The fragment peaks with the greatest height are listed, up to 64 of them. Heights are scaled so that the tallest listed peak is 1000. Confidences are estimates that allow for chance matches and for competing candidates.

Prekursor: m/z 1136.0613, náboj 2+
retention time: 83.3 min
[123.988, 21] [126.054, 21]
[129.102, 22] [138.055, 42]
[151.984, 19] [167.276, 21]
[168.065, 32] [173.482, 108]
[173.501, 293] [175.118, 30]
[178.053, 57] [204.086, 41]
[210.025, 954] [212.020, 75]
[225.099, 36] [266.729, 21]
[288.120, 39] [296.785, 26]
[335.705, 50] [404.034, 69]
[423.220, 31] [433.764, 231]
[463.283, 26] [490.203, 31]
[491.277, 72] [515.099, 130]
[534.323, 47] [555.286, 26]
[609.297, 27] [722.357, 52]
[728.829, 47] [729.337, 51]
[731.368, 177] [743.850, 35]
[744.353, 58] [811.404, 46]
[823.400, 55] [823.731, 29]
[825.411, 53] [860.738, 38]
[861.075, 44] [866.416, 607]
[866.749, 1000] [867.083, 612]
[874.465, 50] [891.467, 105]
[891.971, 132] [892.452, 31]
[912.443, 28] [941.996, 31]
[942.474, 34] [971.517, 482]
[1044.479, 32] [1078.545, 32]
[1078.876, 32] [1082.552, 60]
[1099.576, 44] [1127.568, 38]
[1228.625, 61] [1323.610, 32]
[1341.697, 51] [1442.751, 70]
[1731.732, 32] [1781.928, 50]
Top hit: MAGETPELTLEQPPQDASTKK [high, 99%]
Elemental formula: C96H159N25O36S
Calculated monoisotopic mass: 2270.1100 Da
Cleavages seen: 10 of 20
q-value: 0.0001
Measured neutral mass: 2270.108 Da
Fragment annotation:
129.102 y1-H2O
463.283 y4
490.203 b5
534.323 y5
874.465 y8
891.467 y16²⁺
891.971 y16²⁺ M+1
941.996 y17²⁺
971.517 y9
1082.552 y10-NH3
1099.576 y10
1127.568 prec-NH3²⁺
1228.625 y11
1341.697 y12
1442.751 y13
1781.928 y16

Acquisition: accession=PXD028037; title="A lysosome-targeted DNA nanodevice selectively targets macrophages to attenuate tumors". Species sampled: Mus musculus. Enzyme used for proteolysis: trypsin. Peptides were fragmented with HCD and the spectra were recorded on Orbitrap Fusion Lumos.